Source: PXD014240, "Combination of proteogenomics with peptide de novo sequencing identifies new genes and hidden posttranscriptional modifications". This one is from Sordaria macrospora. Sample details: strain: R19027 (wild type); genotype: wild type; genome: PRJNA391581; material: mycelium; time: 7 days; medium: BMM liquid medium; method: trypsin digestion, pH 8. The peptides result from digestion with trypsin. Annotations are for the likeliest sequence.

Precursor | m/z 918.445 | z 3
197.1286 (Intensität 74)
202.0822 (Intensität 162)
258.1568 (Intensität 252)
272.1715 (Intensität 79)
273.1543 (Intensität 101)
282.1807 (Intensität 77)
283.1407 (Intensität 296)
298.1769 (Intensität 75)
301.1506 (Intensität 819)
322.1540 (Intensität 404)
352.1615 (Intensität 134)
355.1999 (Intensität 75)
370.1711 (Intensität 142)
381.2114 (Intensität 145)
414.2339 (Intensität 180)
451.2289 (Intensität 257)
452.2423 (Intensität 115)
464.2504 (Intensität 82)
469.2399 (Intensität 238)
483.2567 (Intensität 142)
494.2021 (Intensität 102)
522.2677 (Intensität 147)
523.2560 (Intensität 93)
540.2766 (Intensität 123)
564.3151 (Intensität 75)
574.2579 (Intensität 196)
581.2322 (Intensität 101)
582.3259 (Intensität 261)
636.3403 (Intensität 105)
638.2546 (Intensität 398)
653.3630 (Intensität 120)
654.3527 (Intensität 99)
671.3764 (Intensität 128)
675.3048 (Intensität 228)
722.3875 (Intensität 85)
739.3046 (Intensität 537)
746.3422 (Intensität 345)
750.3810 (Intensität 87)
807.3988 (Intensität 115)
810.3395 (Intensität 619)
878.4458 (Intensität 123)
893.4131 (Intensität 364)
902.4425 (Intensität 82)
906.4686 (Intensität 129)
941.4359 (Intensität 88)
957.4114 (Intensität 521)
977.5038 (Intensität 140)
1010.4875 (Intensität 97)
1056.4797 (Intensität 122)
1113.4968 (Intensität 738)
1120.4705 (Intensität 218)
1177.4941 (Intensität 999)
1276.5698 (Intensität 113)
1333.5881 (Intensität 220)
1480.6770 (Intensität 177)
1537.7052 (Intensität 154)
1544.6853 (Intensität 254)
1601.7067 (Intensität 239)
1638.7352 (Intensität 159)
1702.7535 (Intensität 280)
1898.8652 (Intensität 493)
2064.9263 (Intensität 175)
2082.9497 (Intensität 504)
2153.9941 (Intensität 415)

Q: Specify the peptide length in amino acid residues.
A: It contains 28 residues.

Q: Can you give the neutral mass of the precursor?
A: The calculation (m/z − 1.00728) × 3 returns 2752.313 Da.

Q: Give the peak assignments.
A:
ion	m/z
y2	322.1540
y4	494.2021
y5	581.2322
y6	638.2546
y7	739.3046
y8	810.3395
y9	957.4114
y10	1120.4705
y11	1177.4941
y12	1276.5698
y13	1333.5881
y15	1544.6853
y16	1601.7067
y17	1702.7535
y19	1898.8652
y21	2082.9497
y22	2153.9941
b2	202.0822
b3	301.1506
b4	414.2339
b7	671.3764
y2-CH4SO	258.1568
y6-CH4SO	574.2579
y7-CH4SO	675.3048
y8-CH4SO	746.3422
y9-CH4SO	893.4131
y10-CH4SO	1056.4797
y11-CH4SO	1113.4968
y15-CH4SO	1480.6770
y16-CH4SO	1537.7052
y19-NH3++	941.4359
y21-H2O	2064.9263
b3-H2O	283.1407
b5-H2O	483.2567
b6-H2O	582.3259
b7-H2O	653.3630
b7-NH3	654.3527
a3	273.1543
PV internal	197.1286
PVT internal	298.1769
SVAP internal	355.1999
TGPN internal	370.1711
PSPV internal	381.2114

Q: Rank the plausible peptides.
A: NSVISVAPSPVTGPNGVGYFATGSGDM[Oxidation]R
ID confidence: 0.99

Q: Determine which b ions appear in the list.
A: b2, b3, b4 and b7.

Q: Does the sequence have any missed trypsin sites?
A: None present.

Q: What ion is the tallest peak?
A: The annotation at m/z 1177.4941 is y11, which stands for the last 11 residues (GYFATGSGDMR), charge 1+.